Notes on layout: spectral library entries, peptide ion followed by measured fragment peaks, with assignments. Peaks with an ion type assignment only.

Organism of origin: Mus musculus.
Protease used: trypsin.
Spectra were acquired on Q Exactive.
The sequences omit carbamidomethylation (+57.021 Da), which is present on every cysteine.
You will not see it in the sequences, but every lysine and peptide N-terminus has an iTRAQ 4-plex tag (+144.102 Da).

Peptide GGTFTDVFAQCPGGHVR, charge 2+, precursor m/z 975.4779
110.071	14	imm H
120.081	11	imm F
145.108	15	cleaved tag
158.093	12	y(1)-NH3
174.134	10	a(1)
175.119	41	y(1)
202.129	9	b(1)
259.151	20	b(2)
332.204	33	a(3)
342.189	60	b(3)-H2O
349.161	16	PGGH internal
360.199	43	b(3)
448.229	22	PGGHV internal
479.274	32	a(4)
489.259	15	b(4)-H2O
507.267	24	b(4)
590.308	20	b(5)-H2O
605.315	15	y(6)-NH3
622.341	35	y(6)
723.343	100	b(6)
782.367	22	y(7)
822.409	19	b(7)
910.431	17	y(8)
969.476	10	b(8)
981.469	25	y(9)
1128.537	43	y(10)
1227.608	29	y(11)
Posterior probability: 0.99

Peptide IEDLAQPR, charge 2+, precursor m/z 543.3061
101.071	5	imm Q
112.087	5	imm R-NH3
145.108	62	cleaved tag
158.092	12	y(1)-NH3
175.119	37	y(1)
230.197	13	a(1)
255.145	43	y(2)-NH3
258.193	16	b(1)
272.172	24	y(2)
358.161	8	EDL internal
383.203	3	y(3)-NH3
387.240	6	b(2)
400.231	5	y(3)
429.198	5	EDLA internal
471.268	19	y(4)
502.263	55	b(3)
534.300	8	precursor-H2O^2
584.352	86	y(5)
615.348	26	b(4)
682.351	4	y(6)-NH3
686.385	22	b(5)
699.378	36	y(6)
810.410	10	y(7)-H2O
814.441	7	b(6)
828.421	100	y(7)
Posterior probability: 0.99